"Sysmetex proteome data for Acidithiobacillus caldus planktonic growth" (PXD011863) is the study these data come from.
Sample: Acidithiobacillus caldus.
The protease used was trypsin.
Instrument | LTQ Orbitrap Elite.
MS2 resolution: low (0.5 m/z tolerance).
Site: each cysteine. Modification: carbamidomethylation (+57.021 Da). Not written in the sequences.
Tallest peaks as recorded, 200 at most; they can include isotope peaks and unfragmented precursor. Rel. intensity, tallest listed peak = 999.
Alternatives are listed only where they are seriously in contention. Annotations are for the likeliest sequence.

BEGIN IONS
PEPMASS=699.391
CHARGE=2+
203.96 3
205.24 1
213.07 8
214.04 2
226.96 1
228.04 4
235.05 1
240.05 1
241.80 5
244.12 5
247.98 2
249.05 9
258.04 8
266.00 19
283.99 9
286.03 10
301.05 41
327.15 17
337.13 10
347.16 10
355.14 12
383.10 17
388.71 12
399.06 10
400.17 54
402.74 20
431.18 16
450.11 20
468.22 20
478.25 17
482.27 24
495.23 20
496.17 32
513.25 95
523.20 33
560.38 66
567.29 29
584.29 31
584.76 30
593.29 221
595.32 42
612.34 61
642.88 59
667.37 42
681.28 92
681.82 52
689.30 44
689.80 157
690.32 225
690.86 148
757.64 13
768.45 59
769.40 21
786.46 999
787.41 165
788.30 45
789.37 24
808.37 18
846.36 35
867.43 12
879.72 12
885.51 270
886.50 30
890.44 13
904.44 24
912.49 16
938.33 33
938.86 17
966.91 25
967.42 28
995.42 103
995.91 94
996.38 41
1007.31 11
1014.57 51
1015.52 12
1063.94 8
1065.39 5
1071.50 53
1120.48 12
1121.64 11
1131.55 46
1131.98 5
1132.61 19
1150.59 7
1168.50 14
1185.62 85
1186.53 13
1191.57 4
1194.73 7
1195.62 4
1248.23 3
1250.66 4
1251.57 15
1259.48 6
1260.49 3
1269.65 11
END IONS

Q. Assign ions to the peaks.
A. 560.38 = y5, 689.30 = y6 +E, 786.46 = y7 +P, 885.51 = y8 +V, 1014.57 = y9 +E, 1071.50 = y10 +G, 1185.62 = y11 +N, 593.29 = y11^2+, 642.88 = y12^2+ +V, 513.25 = b5, 612.34 = b6 +V, 768.45 = y7-H2O, 495.23 = b5-H2O, 496.17 = b5-NH3, 595.32 = b6-NH3, 690.32 = precursor-H2O^2+, 787.41 = y7 isotope, 886.50 = y8 isotope, 1015.52 = y9 isotope, 1186.53 = y11 isotope

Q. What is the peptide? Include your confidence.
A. IVNGEVPESLRGK
Estimated probability: 99%

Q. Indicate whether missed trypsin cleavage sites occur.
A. Yes; the enzyme missed 1, after R11.

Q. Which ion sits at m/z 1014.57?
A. mz=1014.57; ion=y9; description=the last 9 residues (EVPESLRGK), charge 1+

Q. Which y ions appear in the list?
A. y5, y6, y7, y8, y9, y10, y11 and y12.